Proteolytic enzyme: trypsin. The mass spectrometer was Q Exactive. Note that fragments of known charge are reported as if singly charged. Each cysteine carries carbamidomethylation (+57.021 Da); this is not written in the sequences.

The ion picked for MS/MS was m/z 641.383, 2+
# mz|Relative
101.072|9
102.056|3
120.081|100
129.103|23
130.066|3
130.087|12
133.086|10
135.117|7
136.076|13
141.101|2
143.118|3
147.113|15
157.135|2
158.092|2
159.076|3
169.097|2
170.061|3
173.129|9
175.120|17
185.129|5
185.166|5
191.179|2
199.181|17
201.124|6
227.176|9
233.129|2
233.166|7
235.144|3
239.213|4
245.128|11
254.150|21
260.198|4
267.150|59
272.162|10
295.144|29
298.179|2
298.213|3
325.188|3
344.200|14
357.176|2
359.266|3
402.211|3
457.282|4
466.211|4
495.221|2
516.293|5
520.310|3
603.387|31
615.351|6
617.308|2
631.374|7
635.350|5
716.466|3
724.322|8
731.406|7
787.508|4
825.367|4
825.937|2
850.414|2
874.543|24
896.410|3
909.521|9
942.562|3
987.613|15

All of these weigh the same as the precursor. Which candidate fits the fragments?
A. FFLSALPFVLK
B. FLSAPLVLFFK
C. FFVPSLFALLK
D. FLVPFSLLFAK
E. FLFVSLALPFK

Select A (FFLSALPFVLK).

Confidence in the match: high, 99%
Ions assigned: 120.081 Imm-F | 129.103 y(1)-H2O+ | 130.087 y(1)-NH3+ | 147.113 y(1)+ | 157.135 AL-CO internal | 159.076 SA internal | 173.129 LS-CO internal | 185.129 AL internal | 201.124 LS internal | 245.128 PF internal | 254.150 LSA-H2O internal | 260.198 y(2)+ | 267.150 a(2)+ | 272.162 LSA internal | 295.144 b(2)+ | 344.200 PFV internal | 359.266 y(3)+ | 457.282 LPFV internal | 603.387 y(5)+ | 716.466 y(6)+ | 787.508 y(7)+ | 874.543 y(8)+ | 987.613 y(9)+